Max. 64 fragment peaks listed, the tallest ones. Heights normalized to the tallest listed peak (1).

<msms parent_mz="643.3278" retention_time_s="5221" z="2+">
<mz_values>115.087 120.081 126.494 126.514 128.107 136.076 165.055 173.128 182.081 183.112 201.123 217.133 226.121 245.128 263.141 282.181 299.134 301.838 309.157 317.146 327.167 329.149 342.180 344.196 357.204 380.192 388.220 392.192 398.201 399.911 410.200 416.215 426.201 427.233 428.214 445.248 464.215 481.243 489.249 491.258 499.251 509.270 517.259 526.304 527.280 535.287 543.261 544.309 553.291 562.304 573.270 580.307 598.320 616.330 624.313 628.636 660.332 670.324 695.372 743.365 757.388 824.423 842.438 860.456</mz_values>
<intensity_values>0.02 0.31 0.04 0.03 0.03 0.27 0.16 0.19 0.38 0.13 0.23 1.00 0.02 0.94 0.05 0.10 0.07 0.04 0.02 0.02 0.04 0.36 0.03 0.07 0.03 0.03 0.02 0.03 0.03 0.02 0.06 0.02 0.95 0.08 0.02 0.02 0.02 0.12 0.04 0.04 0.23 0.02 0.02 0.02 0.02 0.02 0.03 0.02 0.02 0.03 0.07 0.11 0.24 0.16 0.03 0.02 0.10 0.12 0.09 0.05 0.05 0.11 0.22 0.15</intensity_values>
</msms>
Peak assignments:
182.08: y1 +Y
329.15: y2 +F
426.20: y3 +P
573.27: y4 +F
670.32: y5 +P
201.12: b2 +VT
616.33: b7
860.46: b9 +PF
183.11: b2-H2O
282.18: b3-H2O
527.28: b6-H2O
598.32: b7-H2O
695.37: b8-H2O
842.44: b9-H2O
173.13: a2
217.13: int. PF-CO
245.13: int. PF
317.15: int. GSTA
342.18: int. PFP
489.25: int. PFPF
120.08: immonium F
136.08: immonium Y
Possible sequences:
  VTVGSTAPFPFY	99%
Modifications: none | Precursor mass error: +1.6 ppm | Explained intensity: 75% | Backbone bonds with an ion: 6 of 11 | From protein: Extracellular serine-rich protein (SMACR_07157, A0A8S8ZQM1) | Location: 101-112 | Neutral mass: 1284.641 Da | Termini: one end was not made by the enzyme

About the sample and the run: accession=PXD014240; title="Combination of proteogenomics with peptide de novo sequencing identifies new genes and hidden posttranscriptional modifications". The analysed material came from Sordaria macrospora. Sample details: strain: R19027 (wild type); genotype: wild type; genome: PRJNA391581; material: mycelium; time: 7 days; medium: BMM liquid medium; method: trypsin digestion, pH 8. enzyme=trypsin.